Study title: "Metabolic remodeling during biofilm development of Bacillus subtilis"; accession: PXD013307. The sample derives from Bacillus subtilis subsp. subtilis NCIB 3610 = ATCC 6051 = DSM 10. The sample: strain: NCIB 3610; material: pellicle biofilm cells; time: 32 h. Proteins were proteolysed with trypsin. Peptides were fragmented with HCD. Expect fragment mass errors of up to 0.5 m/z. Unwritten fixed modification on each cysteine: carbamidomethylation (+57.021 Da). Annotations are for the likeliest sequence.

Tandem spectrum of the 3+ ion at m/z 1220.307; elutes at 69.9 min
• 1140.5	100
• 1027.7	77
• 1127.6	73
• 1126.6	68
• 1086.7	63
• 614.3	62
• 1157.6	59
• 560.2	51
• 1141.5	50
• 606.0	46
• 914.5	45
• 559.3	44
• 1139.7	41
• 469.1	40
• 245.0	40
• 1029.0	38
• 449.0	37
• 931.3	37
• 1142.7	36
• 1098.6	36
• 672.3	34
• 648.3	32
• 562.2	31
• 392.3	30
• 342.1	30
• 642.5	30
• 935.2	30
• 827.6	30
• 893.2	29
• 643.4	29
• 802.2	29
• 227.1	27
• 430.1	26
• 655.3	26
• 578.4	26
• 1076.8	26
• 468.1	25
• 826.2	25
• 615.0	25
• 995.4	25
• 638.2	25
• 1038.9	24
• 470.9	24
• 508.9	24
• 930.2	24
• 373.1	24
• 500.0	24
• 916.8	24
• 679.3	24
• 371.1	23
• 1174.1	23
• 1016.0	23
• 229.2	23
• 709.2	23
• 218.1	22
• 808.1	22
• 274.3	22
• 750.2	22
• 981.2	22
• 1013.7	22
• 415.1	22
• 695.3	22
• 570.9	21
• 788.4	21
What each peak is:
mz,ion
373.1,y(3)
559.3,y(5)
672.3,y(6)
1140.5,y(10)
570.9,y(10)++
914.5,b(8)
1126.6,b(10)
614.3,b(11)++
1141.5,y(10) M+1
Possible peptides:
1) EALRDDTILVTVMYGNNEVGTVQPIEEIGELLK, high
Formula: C160H264N40O55S; Calculated monoisotopic mass: 3657.8811 Da; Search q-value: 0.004; Protein: Putative cysteine desulfurase IscS 1 (iscS1, O34599); Protein positions: 135-167; Neutral mass: 3657.899 Da; Residues whose order the peaks leave open: E1-I8, L9-V10, V12-Q23, P24-E27, G29-E30, L31-K33